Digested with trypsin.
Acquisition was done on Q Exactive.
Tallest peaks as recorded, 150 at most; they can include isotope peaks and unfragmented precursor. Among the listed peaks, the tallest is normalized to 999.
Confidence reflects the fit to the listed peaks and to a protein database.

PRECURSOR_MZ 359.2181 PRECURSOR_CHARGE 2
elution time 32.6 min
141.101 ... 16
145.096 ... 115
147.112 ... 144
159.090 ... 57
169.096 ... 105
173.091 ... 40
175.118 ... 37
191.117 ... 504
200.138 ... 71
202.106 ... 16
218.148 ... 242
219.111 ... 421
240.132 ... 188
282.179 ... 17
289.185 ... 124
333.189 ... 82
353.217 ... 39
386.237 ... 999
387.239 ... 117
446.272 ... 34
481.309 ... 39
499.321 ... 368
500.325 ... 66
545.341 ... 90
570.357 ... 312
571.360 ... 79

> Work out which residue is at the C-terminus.
Lysine, K.

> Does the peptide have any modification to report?
No modifications to list.

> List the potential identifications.
FALPAAK (prob. 99%)

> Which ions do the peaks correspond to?
147.112 = y1, 218.148 = y2, 289.185 = y3, 386.237 = y4, 499.321 = y5, 570.357 = y6, 219.111 = b2, 200.138 = y2-H2O, 191.117 = a2, 141.101 = int PA-CO, 169.096 = int PA, 240.132 = int PAA, 282.179 = int ALP, 353.217 = int ALPA, 387.239 = y4 isotope, 500.325 = y5 isotope, 571.360 = y6 isotope

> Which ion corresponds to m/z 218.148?
The ion y2 accounts for m/z 218.148: the last 2 residues (AK), charge 1+.